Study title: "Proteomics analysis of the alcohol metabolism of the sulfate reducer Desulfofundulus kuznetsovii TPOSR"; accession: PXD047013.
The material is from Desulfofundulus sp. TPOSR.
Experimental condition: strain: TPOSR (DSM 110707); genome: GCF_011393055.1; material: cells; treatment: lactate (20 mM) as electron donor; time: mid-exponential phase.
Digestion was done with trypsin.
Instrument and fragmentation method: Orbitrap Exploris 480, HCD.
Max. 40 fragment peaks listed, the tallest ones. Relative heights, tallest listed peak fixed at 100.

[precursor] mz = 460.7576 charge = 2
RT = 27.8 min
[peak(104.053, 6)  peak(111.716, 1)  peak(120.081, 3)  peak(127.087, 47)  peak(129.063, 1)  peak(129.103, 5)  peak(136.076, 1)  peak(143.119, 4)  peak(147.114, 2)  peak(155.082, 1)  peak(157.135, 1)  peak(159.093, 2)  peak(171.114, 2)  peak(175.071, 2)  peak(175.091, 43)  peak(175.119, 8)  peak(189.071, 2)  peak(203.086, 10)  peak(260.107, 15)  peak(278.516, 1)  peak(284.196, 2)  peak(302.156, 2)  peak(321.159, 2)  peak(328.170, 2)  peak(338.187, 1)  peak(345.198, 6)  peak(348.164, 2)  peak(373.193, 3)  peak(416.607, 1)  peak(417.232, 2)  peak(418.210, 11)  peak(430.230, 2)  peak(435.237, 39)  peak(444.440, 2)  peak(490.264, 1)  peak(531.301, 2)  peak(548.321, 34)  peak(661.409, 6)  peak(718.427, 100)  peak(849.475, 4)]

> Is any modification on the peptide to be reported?
None.

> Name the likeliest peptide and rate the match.
AMGLLPYR (99%)

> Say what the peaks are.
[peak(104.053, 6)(immonium M)  peak(111.716, 1)(unknown)  peak(120.081, 3)(unknown)  peak(127.087, 47)(unknown)  peak(129.063, 1)(unknown)  peak(129.103, 5)(unknown)  peak(136.076, 1)(immonium Y)  peak(143.119, 4)(int(GL-CO))  peak(147.114, 2)(unknown)  peak(155.082, 1)(unknown)  peak(157.135, 1)(unknown)  peak(159.093, 2)(unknown)  peak(171.114, 2)(int(GL))  peak(175.071, 2)(unknown)  peak(175.091, 43)(a2)  peak(175.119, 8)(y1)  peak(189.071, 2)(int(MG))  peak(203.086, 10)(b2)  peak(260.107, 15)(b3)  peak(278.516, 1)(unknown)  peak(284.196, 2)(int(GLL))  peak(302.156, 2)(int(MGL))  peak(321.159, 2)(y2-NH3)  peak(328.170, 2)(unknown)  peak(338.187, 1)(y2)  peak(345.198, 6)(a4)  peak(348.164, 2)(unknown)  peak(373.193, 3)(b4)  peak(416.607, 1)(unknown)  peak(417.232, 2)(unknown)  peak(418.210, 11)(y3-NH3)  peak(430.230, 2)(unknown)  peak(435.237, 39)(y3)  peak(444.440, 2)(unknown)  peak(490.264, 1)(unknown)  peak(531.301, 2)(y4-NH3)  peak(548.321, 34)(y4)  peak(661.409, 6)(y5)  peak(718.427, 100)(y6)  peak(849.475, 4)(y7)]

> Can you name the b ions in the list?
b2, b3 and b4.

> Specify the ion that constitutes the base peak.
That peak, m/z 718.427, is y6: the last 6 residues (GLLPYR), charge 1+.

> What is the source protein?
Uncharacterized protein, PH0010 family/AmmeMemoRadiSam system protein A/AmmeMemoRadiSam system protein B (SAMN02745219_01822, A0A1M6GT29, Desulfofundulus thermosubterraneus), residues 149 to 156.